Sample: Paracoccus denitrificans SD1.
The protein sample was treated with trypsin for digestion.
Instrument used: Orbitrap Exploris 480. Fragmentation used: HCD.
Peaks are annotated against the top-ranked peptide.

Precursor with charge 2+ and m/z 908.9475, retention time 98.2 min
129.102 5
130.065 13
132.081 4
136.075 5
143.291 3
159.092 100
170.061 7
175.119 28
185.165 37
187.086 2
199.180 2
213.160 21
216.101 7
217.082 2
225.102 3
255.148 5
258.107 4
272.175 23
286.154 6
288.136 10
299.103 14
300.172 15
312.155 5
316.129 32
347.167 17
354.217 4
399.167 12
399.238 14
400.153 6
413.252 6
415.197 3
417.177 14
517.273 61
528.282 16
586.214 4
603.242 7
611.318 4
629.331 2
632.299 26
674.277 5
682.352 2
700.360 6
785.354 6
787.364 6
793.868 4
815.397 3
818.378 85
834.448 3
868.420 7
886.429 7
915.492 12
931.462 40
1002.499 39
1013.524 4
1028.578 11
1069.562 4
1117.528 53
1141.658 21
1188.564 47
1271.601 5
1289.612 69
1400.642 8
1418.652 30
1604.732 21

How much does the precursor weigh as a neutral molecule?
The expression (m/z − 1.00728) × 2 evaluates to 1815.880 Da.

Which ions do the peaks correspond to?
y1+ +R at 175.119, y3+ +GD at 347.167, y5+ +GL at 517.273, y6+ +D at 632.299, y7+ +W at 818.378, y8+ +I at 931.462, y9+ +A at 1002.499, y10+ +D at 1117.528, y11+ +A at 1188.564, y12+ +T at 1289.612, y13+ +E at 1418.652, y14+ +W at 1604.732, b2+ +LV at 213.160, b3+ +W at 399.238, b4+ +E at 528.282, b5+ +T at 629.331, b6+ +A at 700.360, b7+ +D at 815.397, b8+ +A at 886.429, y12-H2O+ at 1271.601, y13-H2O+ at 1400.642, y14-H2O++ at 793.868, b5-H2O+ at 611.318, b6-H2O+ at 682.352, b8-H2O+ at 868.420, a2+ at 185.165, int(ADA) at 258.107, int(IW-CO) at 272.175, int(VW) at 286.154, int(WE-CO) at 288.136, int(IW) at 300.172, int(WE) at 316.129, int(WET-H2O) at 399.167, int(VWE) at 415.197, int(WET) at 417.177, W immonium at 159.092

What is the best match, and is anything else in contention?
LVWETADAIWDGLGDR (confidence 99%)